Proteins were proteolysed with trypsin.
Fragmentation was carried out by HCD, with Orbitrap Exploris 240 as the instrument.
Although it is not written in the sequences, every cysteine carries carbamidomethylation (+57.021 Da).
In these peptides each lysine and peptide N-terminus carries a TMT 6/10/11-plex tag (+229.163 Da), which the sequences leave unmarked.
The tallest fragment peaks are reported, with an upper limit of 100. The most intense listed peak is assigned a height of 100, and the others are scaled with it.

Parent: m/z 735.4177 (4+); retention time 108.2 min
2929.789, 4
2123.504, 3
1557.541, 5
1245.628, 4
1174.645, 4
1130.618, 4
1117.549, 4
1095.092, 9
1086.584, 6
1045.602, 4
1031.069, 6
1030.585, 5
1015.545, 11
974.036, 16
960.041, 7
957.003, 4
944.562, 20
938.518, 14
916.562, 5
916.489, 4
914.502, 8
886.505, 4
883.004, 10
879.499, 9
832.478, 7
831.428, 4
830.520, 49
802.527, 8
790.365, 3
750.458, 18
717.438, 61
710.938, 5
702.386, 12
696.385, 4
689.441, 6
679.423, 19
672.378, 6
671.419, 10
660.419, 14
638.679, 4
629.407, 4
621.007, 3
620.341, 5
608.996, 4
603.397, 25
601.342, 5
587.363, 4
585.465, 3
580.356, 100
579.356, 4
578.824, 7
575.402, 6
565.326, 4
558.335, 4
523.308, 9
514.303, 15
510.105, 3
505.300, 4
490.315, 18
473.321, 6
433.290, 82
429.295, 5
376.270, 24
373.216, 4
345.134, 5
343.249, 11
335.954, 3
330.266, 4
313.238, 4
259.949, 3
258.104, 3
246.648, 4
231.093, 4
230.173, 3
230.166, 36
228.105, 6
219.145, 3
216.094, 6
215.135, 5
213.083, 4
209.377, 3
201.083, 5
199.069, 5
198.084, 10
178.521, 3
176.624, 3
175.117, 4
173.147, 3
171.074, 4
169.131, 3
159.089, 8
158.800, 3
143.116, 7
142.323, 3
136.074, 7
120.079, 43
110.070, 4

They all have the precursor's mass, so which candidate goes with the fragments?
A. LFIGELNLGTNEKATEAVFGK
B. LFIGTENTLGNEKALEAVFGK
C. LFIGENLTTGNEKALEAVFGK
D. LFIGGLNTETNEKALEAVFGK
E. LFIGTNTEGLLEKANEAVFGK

LFIGGLNTETNEKALEAVFGK, option D.

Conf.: confident
Assignments:
580.356: y3
433.290: y2
717.438: b5
830.520: b6
120.079: imm F
230.166: whole tag
603.397: b3
376.270: y1
944.562: b7
679.423: y4
490.315: b2
750.458: y5
974.036: b14 2+
660.419: b4
938.518: b13 2+
702.386: TNEK internal
343.249: b1
198.084: NT-H2O internal
671.419: EKAL internal
883.004: y12 2+
1095.092: b16 2+
879.499: y6
523.308: y8-H2O 2+
802.527: a6
832.478: y11 2+
216.094: NT internal
1086.584: b16-NH3 2+
672.378: NEKA internal
689.441: a5
575.402: a3
429.295: KA internal
201.083: EA internal
1030.585: b15 2+
601.342: NEK internal
710.938: y9 2+
916.562: a7
345.134: NTE internal
1045.602: b8
1130.618: b17 2+
231.093: TE internal
558.335: EKA internal
213.083: TE-H2O internal
1174.645: b9